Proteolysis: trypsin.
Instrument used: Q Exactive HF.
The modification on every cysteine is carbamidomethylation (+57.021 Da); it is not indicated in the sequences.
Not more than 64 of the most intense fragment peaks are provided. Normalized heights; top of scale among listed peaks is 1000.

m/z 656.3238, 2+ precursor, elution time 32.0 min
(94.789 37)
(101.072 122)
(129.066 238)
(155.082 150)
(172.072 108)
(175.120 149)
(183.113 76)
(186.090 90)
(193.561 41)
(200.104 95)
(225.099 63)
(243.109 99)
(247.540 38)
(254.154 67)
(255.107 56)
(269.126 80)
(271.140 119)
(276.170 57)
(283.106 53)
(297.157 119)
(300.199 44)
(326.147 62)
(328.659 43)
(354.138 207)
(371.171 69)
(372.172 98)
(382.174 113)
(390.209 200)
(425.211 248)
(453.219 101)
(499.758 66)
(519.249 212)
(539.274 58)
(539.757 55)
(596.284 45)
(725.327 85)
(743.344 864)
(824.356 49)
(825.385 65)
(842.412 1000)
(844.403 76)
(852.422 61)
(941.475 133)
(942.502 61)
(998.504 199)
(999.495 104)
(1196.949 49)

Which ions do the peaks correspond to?
y1 +R at 175.120, y2 +T at 276.170, y3 +N at 390.209, y4 +E at 519.249, y6 +SH at 743.344, y6 2+ at 372.172, y7 +V at 842.412, y8 +V at 941.475, y9 +G at 998.504, y9 2+ at 499.758, b2 +GA at 129.066, b3 +A at 200.104, b5 +NG at 371.171, y6-H2O at 725.327, y7-NH3 at 825.385, b5-NH3 at 354.138, a2 at 101.072, NG internal at 172.072, SH internal at 225.099, ANG internal at 243.109, NGV internal at 271.140

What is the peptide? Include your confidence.
GAANGVVSHENTR
ID confidence: secure, 99%

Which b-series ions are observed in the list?
b2, b3 and b5.